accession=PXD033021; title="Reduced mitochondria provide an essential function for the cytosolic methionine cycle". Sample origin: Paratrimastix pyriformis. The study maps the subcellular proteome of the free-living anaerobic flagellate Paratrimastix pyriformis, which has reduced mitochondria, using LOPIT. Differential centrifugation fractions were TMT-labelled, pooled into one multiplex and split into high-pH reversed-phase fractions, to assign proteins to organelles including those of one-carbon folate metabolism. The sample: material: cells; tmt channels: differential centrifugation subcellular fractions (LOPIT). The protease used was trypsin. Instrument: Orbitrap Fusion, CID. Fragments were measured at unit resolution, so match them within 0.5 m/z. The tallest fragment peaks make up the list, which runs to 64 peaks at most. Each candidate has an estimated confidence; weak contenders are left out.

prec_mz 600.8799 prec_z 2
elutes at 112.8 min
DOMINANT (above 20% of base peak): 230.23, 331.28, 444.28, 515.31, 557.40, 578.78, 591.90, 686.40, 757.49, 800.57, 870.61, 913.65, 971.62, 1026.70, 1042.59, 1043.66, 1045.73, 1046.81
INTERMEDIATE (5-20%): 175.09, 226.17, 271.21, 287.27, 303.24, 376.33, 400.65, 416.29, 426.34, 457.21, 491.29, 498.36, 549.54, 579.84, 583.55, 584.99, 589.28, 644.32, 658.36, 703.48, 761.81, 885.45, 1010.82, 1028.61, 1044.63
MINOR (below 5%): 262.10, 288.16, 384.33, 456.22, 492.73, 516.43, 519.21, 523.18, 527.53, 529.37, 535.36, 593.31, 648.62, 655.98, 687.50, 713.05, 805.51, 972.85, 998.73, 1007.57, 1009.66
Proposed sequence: (tmt)-TIIENLIR
Confidence: secure, 99%
Theoretical neutral mass: 1199.7441 Da
Precursor error: +1.0 ppm
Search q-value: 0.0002
Protein match: non-specific serine/threonine protein kinase (PAPYR_7445, A0ABQ8UD33)
Organism: Paratrimastix pyriformis
Measured neutral mass: 1199.745 Da
Order taken from the database: none
Annotation: precursor-H2O++ at 591.90 | b6 at 913.65 | y4 at 515.31 | b5 at 800.57 | b4 at 686.40 | b7 at 1026.70 | y7 at 870.61 | y6 at 757.49 | b3 at 557.40 | b2 at 444.28 | b1 at 331.28 | y1 at 175.09 | y5 at 644.32 | a1 at 303.24 | y4-NH3 at 498.36 | y2-NH3 at 271.21 | a2 at 416.29 | b2-H2O at 426.34 | y4 M+1 at 516.43 | a7 at 998.73 | b4 M+1 at 687.50 | a3 at 529.37 | y3-NH3 at 384.33 | b7-NH3 at 1009.66